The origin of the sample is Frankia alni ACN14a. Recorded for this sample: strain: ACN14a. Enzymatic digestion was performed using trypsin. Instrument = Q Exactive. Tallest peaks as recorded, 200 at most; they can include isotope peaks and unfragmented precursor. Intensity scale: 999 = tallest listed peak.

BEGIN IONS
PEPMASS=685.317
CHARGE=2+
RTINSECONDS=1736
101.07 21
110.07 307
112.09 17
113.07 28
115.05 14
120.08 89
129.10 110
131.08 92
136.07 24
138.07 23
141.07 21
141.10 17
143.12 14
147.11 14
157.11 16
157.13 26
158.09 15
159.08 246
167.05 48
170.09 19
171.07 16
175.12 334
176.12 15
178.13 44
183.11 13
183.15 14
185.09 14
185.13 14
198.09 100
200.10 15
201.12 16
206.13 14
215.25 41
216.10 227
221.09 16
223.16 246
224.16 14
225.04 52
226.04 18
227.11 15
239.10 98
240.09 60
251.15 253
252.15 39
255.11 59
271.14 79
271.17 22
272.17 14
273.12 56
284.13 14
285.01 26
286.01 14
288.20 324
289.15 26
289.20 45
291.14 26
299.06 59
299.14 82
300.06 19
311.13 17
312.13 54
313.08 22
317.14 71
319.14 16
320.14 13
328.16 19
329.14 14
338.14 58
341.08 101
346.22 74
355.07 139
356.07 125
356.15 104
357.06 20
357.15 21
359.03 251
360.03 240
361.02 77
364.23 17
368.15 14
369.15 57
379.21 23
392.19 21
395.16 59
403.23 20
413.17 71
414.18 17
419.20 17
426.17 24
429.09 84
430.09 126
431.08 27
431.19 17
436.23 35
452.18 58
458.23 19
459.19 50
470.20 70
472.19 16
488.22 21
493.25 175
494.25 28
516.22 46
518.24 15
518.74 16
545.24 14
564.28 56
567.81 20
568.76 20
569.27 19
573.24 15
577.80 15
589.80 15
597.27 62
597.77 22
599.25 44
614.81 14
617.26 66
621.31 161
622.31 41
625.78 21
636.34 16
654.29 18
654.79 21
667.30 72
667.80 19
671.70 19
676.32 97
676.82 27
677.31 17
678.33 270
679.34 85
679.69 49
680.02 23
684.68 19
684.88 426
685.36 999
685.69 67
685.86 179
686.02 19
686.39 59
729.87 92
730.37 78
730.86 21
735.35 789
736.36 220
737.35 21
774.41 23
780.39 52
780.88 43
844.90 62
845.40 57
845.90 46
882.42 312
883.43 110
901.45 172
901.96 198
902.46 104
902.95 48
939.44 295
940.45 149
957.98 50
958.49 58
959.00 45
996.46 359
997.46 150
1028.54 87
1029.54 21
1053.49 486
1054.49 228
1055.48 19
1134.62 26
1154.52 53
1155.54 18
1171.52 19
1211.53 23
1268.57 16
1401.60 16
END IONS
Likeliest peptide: TGGTGGGFGGGAGGGFR (almost certain)
Modifications: none | Monoisotopic mass: 1368.6171 Da | Bonds covered: 15 of 16 | Organism: Frankia alni | Order taken from the database: G15-F16
Explained peaks:
112.09,immonium R-NH3
115.05,int(GG)
120.08,immonium F
131.08,a2
141.07,b2-H2O
157.11,y1-H2O
158.09,y1-NH3
159.08,b2
175.12,y1
176.12,y1 iso1
198.09,b3-H2O
216.10,b3
273.12,int(GGTG)
289.15,a4
299.14,b4-H2O
317.14,b4
319.14,int(GGGF)
356.15,b5-H2O
379.21,y3
413.17,b6-H2O
414.18,b6-H2O iso1
419.20,y4-NH3
431.19,b6
436.23,y4
470.20,b7-H2O
488.22,b7
493.25,y5
494.25,y5 iso1
518.74,y13-NH3++
564.28,y6
568.76,y14-H2O++
597.27,y15-H2O++
597.77,y15-H2O++ iso1
617.26,b8-H2O
621.31,y7
622.31,y7 iso1
625.78,y16-H2O++
676.32,precursor-H2O++
676.82,precursor-H2O++ iso1
678.33,y8
735.35,y9
736.36,y9 iso1
882.42,y10
883.43,y10 iso1
939.44,y11
940.45,y11 iso1
996.46,y12
997.46,y12 iso1
1053.49,y13
1054.49,y13 iso1
1154.52,y14
1211.53,y15
1268.57,y16